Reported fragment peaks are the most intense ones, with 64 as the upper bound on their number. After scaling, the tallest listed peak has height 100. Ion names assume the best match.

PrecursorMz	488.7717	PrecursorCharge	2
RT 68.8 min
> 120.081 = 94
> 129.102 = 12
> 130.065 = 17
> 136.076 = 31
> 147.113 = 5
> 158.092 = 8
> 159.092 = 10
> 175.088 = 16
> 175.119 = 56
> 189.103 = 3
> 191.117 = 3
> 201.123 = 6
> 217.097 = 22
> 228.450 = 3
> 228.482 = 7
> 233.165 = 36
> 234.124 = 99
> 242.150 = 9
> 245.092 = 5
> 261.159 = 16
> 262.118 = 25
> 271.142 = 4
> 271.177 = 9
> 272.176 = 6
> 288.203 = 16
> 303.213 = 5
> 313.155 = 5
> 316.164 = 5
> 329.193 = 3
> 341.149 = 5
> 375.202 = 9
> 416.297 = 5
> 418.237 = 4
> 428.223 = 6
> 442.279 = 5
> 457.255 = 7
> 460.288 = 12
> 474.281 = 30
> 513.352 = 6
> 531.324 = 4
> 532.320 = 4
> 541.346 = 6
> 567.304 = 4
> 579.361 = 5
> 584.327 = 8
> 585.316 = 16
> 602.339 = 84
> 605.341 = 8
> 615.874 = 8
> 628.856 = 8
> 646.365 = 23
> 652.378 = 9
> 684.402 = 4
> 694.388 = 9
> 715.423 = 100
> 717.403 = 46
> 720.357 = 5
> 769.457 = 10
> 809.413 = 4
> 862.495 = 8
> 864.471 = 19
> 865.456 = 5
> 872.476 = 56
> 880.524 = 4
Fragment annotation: 120.08 F immonium; 158.09 y1-NH3+; 159.09 W immonium; 175.12 y1+; 234.12 a2+; 242.15 int(IQ); 245.09 b2-NH3+; 262.12 b2+; 271.18 y2-NH3+; 288.20 y2+; 375.20 b3+; 457.26 y3-NH3+; 474.28 y3+; 584.33 y4-H2O+; 585.32 y4-NH3+; 602.34 y4+; 715.42 y5+; 862.50 y6+
Possible identities:
#1 NFIQWIR, 0.99
Mods: none
Formula: C47H69N13O10
Monoisotopic mass: 975.5290 Da
Explained intensity: 55%
Backbone bonds with an ion: 6 of 6
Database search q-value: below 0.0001
Source protein: RPA-related protein RADX (RADX, Q6NSI4)
Taxon: Homo sapiens
Neutral mass: 975.529 Da
Probable second peptide in the scan: IFAWATLR (2+, m/z 489.28): 261.16 b2+; 460.29 y4+; 646.37 y5+; 717.40 y6+; 864.47 y7+

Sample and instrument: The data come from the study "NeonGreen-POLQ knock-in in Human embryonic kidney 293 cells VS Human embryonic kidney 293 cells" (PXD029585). The biological material was derived from Homo sapiens. Nuclear extracts (5 mg) immunoprecipitated with mNeonGreen-Trap magnetic agarose beads, on-bead trypsin/LysC digestion, C18 StageTip desalting; label-free nanoLC-MS/MS on Orbitrap Exploris 480. The sample: strain: HEK-293T; material: nuclear extract; extract: mNeonGreen-Trap immunoprecipitation. Cleavage enzyme: trypsin. Peptides were fragmented with HCD and the spectra were recorded on Orbitrap Exploris 480.